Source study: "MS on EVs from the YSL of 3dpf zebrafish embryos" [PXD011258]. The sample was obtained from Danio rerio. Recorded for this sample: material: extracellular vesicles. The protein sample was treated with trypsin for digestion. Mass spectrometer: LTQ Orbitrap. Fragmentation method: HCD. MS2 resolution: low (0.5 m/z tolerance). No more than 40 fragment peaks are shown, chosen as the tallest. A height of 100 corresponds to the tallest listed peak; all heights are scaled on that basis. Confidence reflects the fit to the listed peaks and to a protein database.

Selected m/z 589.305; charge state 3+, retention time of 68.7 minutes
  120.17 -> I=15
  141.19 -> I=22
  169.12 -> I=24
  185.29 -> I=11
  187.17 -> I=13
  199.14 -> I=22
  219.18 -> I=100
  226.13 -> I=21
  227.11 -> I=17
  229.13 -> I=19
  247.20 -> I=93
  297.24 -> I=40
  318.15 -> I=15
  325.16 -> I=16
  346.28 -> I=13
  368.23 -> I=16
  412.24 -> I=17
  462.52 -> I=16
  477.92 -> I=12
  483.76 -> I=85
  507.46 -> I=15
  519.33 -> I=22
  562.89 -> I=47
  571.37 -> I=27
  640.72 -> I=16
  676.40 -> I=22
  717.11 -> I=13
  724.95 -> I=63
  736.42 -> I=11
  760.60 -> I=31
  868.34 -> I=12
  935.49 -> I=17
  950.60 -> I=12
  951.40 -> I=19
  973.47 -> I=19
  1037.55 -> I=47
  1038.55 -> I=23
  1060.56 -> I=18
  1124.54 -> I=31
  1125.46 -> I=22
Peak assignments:
immonium F 120.17
a2 219.18
y3^2 226.13
b2-H2O 229.13
b2 247.20
b3 318.15
y8^2 519.33
y9^2 562.89
y11^2 640.72
y12^2 676.40
y13^2 724.95
y14^2 760.60
y8 1037.55
y8+i 1038.55
y9 1124.54
y9+i 1125.46
Top candidate: VFAPAGVSPT[Formyl]VM[Oxidation]NLYR
Assignment confidence: medium